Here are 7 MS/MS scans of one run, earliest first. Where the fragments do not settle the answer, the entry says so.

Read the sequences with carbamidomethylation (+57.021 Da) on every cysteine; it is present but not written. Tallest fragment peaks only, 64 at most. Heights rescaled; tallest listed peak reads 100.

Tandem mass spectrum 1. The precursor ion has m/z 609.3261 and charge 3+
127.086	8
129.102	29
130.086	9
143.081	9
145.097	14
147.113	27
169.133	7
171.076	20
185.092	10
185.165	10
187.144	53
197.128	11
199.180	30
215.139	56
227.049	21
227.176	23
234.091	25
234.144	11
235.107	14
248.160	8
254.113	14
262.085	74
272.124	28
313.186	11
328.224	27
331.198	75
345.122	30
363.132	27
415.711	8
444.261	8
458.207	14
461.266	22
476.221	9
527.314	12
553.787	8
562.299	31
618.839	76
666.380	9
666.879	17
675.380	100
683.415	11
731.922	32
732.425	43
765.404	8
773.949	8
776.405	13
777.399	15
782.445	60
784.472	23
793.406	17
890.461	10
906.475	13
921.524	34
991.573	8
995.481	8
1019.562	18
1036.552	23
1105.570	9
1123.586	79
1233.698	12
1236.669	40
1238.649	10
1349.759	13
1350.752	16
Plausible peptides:
1. TCTIIISDHTRPVPSK selected as M+1 | secure
Assigned peaks: y1-H2O (129.102), y1-NH3 (130.086), y1 (147.113), internal PV-CO (169.133), internal PS (185.092), internal TI-CO (187.144), internal PV (197.128), internal II-CO (199.180), internal TI (215.139), internal II (227.176), a2 (234.091), y2 (234.144), b2 (262.085), y3-H2O (313.186), internal TII (328.224), y3 (331.198), b3-H2O (345.122), b3 (363.132), b4-H2O (458.207), y8++ (461.266), b4 (476.221), y5 (527.314), y10-NH3++ (553.787), y10++ (562.299), y11++ (618.839), y12++ (675.380), y6 (683.415), y13++ (731.922), y13++ isotope (732.425), y14++ (782.445), y7 (784.472), y8 (921.524), y9 (1036.552), y10-H2O (1105.570), y10 (1123.586), y11 (1236.669), y12 (1349.759), y12 isotope (1350.752)

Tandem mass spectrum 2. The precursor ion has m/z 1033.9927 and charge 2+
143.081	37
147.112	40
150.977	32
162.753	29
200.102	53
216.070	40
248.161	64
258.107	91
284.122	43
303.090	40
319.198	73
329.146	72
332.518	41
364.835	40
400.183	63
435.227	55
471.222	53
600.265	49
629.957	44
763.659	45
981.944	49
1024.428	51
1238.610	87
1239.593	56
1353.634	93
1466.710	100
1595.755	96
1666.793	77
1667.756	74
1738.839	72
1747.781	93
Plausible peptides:
1. AAGEAAEIDEIRDQYDATK selected as M+1 | secure
Assigned peaks: b2 (143.081), y1 (147.112), b3 (200.102), y2 (248.161), internal AGE (258.107), y3 (319.198), b4 (329.146), b5 (400.183), b6 (471.222), b7 (600.265), y10 (1238.610), y11 (1353.634), y12 (1466.710), y13 (1595.755), y14 (1666.793), b16 (1747.781)

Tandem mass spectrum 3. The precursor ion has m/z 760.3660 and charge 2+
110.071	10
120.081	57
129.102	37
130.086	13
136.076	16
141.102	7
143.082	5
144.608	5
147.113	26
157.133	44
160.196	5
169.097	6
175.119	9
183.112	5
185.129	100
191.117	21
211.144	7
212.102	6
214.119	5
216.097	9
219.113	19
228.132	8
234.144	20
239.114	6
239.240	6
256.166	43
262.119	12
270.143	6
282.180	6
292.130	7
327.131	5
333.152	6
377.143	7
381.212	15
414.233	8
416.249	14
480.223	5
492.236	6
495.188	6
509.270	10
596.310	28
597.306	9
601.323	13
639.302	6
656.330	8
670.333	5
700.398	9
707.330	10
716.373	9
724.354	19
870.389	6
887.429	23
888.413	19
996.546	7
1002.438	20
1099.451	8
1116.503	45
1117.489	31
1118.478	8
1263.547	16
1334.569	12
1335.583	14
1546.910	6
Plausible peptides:
1. LAAFNDYQSQFSK selected as M+1 | secure
Assigned peaks: immonium F (120.081), y1-H2O (129.102), y1-NH3 (130.086), immonium Y (136.076), internal AA (143.082), y1 (147.113), a2 (157.133), b2 (185.129), internal AF-CO (191.117), internal QS (216.097), internal AF (219.113), y2 (234.144), b3 (256.166), internal FN (262.119), internal YQ (292.130), internal AFN (333.152), internal FND (377.143), y3 (381.212), y4-NH3 (492.236), y4 (509.270), y5 (596.310), y6-NH3 (707.330), y6 (724.354), y7-NH3 (870.389), y7 (887.429), y8 (1002.438), y9-NH3 (1099.451), y9 (1116.503), y10 (1263.547)

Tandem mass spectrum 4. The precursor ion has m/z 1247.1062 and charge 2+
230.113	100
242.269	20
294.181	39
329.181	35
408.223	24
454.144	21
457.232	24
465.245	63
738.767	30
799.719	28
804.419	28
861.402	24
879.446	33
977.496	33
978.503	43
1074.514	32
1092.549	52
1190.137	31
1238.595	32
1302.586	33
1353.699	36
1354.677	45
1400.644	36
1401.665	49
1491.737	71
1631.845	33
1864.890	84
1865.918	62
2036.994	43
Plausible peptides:
1. TQVQGNPEFHYVN[Deamidated]VGENIGNFK selected as M+1 | favoured
2. TQVQGNPEFHYVNVGEN[Deamidated]IGNFK selected as M+1 | outside chance
3. TQVQGNPEFHYVNVGENIGNFK selected as M+2 | outside chance
Deamidation and a 13C precursor both add about 1 Da.
Assigned peaks for the first candidate: b2 (230.113), y2 (294.181), b3 (329.181), y3 (408.223), b4 (457.232), y4 (465.245), y8-NH3 (861.402), y9 (977.496), y9 isotope (978.503), y10-H2O (1074.514), y10 (1092.549), y12 (1354.677), b12 (1400.644), y13 (1491.737), y16 (1864.890)

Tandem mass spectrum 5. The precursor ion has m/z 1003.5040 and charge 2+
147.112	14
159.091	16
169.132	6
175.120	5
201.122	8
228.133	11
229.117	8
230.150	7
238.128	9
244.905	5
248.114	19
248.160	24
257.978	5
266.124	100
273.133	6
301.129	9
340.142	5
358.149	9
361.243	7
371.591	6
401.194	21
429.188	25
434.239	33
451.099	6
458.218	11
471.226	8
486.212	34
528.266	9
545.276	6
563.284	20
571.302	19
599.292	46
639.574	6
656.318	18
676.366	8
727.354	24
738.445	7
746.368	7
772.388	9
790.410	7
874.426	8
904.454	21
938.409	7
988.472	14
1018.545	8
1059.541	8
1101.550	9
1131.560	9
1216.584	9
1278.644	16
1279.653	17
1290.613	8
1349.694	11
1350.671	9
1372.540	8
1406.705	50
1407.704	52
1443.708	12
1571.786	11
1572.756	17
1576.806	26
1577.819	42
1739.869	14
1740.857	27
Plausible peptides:
1. AGHYGIGAFNINNLEWTK selected as M+1 | secure
Assigned peaks: y1 (147.112), immonium W (159.091), internal NI (228.133), y2-H2O (230.150), a3 (238.128), b3-H2O (248.114), y2 (248.160), b3 (266.124), internal HY-CO (273.133), internal HY (301.129), internal GHY (358.149), a4 (401.194), b4 (429.188), y3 (434.239), a5 (458.218), b5 (486.212), y4-H2O (545.276), y4 (563.284), a6 (571.302), b6 (599.292), b7 (656.318), y5 (676.366), b8 (727.354), y6-H2O (772.388), y6 (790.410), b9 (874.426), y7 (904.454), b10 (988.472), b11 (1101.550), y9 (1131.560), y10 (1278.644), y10 isotope (1279.653), y11 (1349.694), y12 (1406.705), y12 isotope (1407.704), b15 (1571.786), y14 (1576.806), y14 isotope (1577.819), y15 (1739.869)

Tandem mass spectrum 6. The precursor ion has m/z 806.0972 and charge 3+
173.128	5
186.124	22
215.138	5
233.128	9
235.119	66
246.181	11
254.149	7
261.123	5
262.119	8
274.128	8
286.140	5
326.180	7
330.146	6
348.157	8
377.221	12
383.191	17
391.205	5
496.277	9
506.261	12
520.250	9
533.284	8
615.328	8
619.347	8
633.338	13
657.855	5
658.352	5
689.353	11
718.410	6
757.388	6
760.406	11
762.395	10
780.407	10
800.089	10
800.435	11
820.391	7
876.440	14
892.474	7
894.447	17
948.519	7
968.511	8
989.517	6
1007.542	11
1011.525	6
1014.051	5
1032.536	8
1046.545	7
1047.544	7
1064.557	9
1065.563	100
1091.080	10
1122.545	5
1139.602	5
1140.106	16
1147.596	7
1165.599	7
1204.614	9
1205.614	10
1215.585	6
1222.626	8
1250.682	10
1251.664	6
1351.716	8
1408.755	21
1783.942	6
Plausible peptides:
1. HPGVEIFNLGTGKPYSVLEMVK selected as M+1 | secure
Assigned peaks: internal GK (186.124), internal PY-CO (233.128), b2 (235.119), y2 (246.181), internal PGV (254.149), internal PY (261.123), internal FN (262.119), b3-H2O (274.128), internal GVE (286.140), internal PYS-H2O (330.146), internal PYS (348.157), y3 (377.221), internal PGVE (383.191), b4 (391.205), internal PGVEI (496.277), y4 (506.261), b5 (520.250), y9++ (533.284), b6-H2O (615.328), y5 (619.347), b6 (633.338), internal PYSVLE (689.353), y6 (718.410), b7-H2O (762.395), b7 (780.407), precursor-NH3+++ (800.089), b8-H2O (876.440), b8 (894.447), y17++ (948.519), y8 (968.511), b9-H2O (989.517), b9 (1007.542), b19-NH3++ (1011.525), b10-H2O (1046.545), b10-NH3 (1047.544), b10 (1064.557), y9 (1065.563), y20++ (1091.080), y21++ (1139.602), y21++ isotope (1140.106), b11-H2O (1147.596), b11 (1165.599), b12-H2O (1204.614), b12-NH3 (1205.614), b12 (1222.626), y11 (1250.682), y12 (1351.716), y13 (1408.755)

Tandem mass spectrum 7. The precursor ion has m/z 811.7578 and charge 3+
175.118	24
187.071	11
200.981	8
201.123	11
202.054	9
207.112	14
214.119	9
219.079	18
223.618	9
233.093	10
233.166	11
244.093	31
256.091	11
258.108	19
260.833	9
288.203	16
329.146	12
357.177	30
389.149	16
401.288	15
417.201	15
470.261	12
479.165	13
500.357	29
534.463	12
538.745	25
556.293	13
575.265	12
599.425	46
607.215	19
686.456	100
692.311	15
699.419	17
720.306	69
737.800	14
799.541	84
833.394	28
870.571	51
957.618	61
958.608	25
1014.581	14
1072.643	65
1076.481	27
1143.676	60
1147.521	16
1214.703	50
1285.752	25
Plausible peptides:
1. AM[Oxidation]MEQILQDAAAADSALSVVLLR selected as M+1 | probable
Assigned peaks: y1 (175.118), internal DA (187.071), internal LS (201.123), internal AAA (214.119), b2 (219.079), internal QD (244.093), internal EQ (258.108), y2 (288.203), internal DAAA (329.146), internal LQD (357.177), internal MEQ (389.149), y3 (401.288), internal ILQD (470.261), b4 (479.165), y4 (500.357), y5 (599.425), b5 (607.215), y6 (686.456), a6 (692.311), b6 (720.306), y7 (799.541), b7 (833.394), y8 (870.571), y9 (957.618), y10 (1072.643), b9 (1076.481), y11 (1143.676), b10 (1147.521), y12 (1214.703), y13 (1285.752)

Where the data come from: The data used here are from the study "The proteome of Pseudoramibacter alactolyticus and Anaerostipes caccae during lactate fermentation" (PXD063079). Organisms in this study: Anaerostipes caccae and Pseudoramibacter alactolyticus. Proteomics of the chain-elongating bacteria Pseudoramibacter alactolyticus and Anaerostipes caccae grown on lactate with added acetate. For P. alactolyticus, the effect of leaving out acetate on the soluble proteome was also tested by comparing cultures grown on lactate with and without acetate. Sample conditions: material: cells; time: mid-exponential phase. Digest: trypsin. Spectra were recorded on Q Exactive using HCD fragmentation.